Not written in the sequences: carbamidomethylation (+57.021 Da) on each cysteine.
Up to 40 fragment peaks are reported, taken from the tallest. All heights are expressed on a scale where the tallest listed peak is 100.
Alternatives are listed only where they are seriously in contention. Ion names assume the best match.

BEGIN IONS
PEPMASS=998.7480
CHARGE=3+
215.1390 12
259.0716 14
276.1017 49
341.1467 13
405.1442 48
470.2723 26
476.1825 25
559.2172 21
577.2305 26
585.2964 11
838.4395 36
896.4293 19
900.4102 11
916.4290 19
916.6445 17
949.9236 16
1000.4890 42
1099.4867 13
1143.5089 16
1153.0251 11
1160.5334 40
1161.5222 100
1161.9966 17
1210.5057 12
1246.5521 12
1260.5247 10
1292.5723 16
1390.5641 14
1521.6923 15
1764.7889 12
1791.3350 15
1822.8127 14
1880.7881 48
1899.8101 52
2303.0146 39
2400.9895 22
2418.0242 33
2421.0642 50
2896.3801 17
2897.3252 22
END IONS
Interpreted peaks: 259.0716: b2-NH3, 276.1017: b2, 341.1467: b3-CH4SO, 405.1442: b3, 470.2723: y4, 476.1825: b4, 559.2172: b5-H2O, 577.2305: b5, 585.2964: y5, 838.4395: y8-H3PO4, 1099.4867: y9, 1160.5334: y21-H3PO4 2+, 1161.5222: y10-H3PO4, 1246.5521: b12, 1292.5723: y11-H3PO4, 1390.5641: y11, 1521.6923: y13-H3PO4, 1764.7889: y15-H3PO4, 2400.9895: y21-NH3, 2418.0242: y21, 2421.0642: y22-H3PO4
ID: M(+15.99)QEATPSAQATNETQMCYAS(+79.97)LDHSVK
Est. probability: 99%
Mods: oxidation on M1 and phosphorylation on S20
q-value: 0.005
From protein: T-cell receptor-associated transmembrane adapter 1 (TRAT1, Q6PIZ9)
Residues: 93-118
Order taken from the database: M1-Q2, P6-N12, E13-Q15, M16-C17, Y18-L21, H23-K26

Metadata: Sample organism: Homo sapiens. Proteins were cut into peptides with trypsin. The spectra were recorded on Q Exactive HF-X. Where isotope peaks gave a fragment's charge, it was converted to its singly charged m/z.